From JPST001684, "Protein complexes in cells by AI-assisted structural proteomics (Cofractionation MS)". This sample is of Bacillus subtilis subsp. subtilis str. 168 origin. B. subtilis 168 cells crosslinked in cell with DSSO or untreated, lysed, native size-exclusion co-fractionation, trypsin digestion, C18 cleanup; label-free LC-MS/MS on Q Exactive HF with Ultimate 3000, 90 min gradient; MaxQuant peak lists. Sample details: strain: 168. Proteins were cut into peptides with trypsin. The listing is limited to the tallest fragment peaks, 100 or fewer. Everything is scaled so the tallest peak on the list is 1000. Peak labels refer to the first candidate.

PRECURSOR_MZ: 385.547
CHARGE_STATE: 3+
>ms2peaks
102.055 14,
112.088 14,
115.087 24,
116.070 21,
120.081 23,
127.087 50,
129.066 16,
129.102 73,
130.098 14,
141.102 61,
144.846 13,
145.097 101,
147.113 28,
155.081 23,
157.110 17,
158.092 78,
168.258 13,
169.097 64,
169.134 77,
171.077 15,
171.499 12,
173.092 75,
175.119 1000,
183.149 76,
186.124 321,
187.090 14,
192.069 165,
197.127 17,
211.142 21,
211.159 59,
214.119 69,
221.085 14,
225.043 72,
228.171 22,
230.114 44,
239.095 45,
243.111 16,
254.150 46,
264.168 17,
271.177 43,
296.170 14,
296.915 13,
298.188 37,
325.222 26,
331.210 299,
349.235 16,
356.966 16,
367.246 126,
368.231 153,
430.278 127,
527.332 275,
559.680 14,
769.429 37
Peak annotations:
175.119  y(1) +R
331.210  y(3) +GV
430.278  y(4) +V
527.332  y(5) +P
264.168  y(5)(2+)
769.429  y(8) +GAN
214.119  b(2) +NV
157.110  y(1)-H2O
158.092  y(1)-NH3
186.124  a(2)
129.066  int AG
145.097  int TA-CO
155.081  int TA-H2O
169.134  int PV-CO
173.092  int TA
197.127  int PV
230.114  int TAG
243.111  int GAN
254.150  int PVG
112.088  imm(R-NH3)
Putative peptide: NVTAGANPVGVR (prob. 0.99)
PTMs: none; Molecular formula: C48H83N17O16; Calculated mass: 1153.6204 Da; Bonds covered: 6 of 11; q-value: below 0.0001; Stretches of unproven order: N1-V2, T3-A4, G5-N7, G10-V11